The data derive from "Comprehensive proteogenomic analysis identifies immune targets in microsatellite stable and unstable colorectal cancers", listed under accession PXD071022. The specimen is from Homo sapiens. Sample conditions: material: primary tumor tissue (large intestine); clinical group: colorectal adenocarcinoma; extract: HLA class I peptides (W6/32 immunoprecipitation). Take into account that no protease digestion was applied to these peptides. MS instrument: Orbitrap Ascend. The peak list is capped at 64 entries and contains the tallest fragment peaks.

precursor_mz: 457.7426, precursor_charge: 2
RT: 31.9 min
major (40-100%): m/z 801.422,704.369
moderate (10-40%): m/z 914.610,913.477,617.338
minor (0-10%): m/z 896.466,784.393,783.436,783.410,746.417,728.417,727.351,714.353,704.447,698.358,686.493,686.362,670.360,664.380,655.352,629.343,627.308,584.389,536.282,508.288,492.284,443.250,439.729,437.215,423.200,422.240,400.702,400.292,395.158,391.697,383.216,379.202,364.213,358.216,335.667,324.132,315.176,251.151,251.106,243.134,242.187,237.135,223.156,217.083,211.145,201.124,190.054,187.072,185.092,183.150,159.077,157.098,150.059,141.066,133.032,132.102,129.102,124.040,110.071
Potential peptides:
1. GEVHIKTM: 90%
Formula: C39H67N11O12S | Precursor error: +1.6 ppm
Annotated peaks:
m/z 110.071: Imm-H
m/z 150.059: y1
m/z 159.077: a2
m/z 187.072: b2
m/z 251.106: y2
m/z 315.176: y5(2+)
m/z 379.202: y3
m/z 383.216: b7(2+)
m/z 423.200: b4
m/z 492.284: y4
m/z 508.288: a5
m/z 536.282: b5
m/z 629.343: y5
m/z 664.380: b6
m/z 728.417: y6